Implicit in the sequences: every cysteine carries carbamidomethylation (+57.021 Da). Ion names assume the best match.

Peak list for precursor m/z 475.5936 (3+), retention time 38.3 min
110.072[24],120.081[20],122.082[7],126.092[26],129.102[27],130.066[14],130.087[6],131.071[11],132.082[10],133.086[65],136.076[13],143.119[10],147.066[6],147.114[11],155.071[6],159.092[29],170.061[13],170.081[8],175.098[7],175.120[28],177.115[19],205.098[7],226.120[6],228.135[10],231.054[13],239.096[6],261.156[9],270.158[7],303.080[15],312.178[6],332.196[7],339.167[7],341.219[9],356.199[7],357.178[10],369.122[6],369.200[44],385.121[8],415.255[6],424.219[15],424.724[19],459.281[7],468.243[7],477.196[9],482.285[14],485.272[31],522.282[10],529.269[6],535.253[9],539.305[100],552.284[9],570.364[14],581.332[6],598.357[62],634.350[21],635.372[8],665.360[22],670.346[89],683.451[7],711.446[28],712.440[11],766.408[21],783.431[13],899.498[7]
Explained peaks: 175.120 (y1), 312.178 (y2), 369.200 (y3), 482.285 (y4), 539.305 (y5), 270.158 (y5++), 670.346 (y6), 783.431 (y7), 522.282 (y5-NH3), 766.408 (y7-NH3), 228.135 (int(GIG)), 110.072 (Imm-H)
Ranked matches:
- KEGK(+86.00)LIMGIGHR (highly likely, 90%)
- K(+86.00)EGKLIMGIGHR (less likely, 5%)
Modifications: malonylation on K4
Formula: C61H105N19O18S
Monoisotopic mass: 1423.7606 Da
Precursor error: -1.1 ppm
Matched intensity: 34%
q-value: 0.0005
Protein: ATP-citrate synthase (Acly, Q91V92)
Protein positions: 955-966
Observed mass: 1423.759 Da
Residues whose order the peaks leave open: K1-L5

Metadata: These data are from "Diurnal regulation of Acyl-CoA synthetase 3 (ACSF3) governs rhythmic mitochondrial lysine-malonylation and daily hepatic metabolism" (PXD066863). Taxonomy: Mus musculus. Sample conditions: material: liver; genotype: Acsf3 knockdown (sh-Acsf3); time: 21 hour; extract: anti-malonyl-lysine antibody enrichment; spike-in: heavy SILAC liver reference mix. The proteins were cleaved with trypsin. Setup: Orbitrap Exploris 480, HCD.